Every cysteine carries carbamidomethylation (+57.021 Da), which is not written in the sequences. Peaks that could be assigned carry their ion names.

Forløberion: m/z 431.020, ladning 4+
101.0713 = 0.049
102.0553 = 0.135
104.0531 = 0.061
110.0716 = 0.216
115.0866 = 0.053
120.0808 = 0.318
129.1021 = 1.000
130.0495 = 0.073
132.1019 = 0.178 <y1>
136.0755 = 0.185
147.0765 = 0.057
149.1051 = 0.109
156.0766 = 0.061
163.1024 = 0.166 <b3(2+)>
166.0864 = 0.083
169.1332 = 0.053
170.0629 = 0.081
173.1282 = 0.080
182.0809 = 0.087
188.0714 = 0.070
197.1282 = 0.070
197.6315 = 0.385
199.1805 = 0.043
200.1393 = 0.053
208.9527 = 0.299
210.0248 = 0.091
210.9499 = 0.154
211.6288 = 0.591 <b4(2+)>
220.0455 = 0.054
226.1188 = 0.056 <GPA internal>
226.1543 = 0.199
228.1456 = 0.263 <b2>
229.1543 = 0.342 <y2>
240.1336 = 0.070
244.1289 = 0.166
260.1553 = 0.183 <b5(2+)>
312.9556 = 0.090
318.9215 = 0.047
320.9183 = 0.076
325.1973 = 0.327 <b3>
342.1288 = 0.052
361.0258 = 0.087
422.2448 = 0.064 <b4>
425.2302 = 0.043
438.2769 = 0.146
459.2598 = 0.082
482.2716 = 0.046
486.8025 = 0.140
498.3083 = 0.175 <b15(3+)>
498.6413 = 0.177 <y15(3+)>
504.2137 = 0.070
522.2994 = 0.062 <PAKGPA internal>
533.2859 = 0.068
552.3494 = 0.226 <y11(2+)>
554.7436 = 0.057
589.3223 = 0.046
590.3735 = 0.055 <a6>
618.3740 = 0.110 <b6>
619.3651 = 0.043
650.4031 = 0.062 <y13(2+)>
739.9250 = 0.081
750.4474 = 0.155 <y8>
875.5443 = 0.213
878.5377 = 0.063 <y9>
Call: RAPPPVPKKPAKGPAPL
Confidence: 99%
Molecular formula: C81H137N23O18 | Theoretical neutral mass: 1720.0512 Da | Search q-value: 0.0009 | Cleavage: one end was not made by the enzyme

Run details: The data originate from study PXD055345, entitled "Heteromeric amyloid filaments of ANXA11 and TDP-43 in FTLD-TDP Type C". Source species: Homo sapiens. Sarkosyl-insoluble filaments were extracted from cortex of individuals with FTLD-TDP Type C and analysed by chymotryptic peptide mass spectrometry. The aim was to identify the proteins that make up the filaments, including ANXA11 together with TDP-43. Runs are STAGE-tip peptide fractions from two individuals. The digestion used chymotrypsin. Setup: Q Exactive Plus, HCD.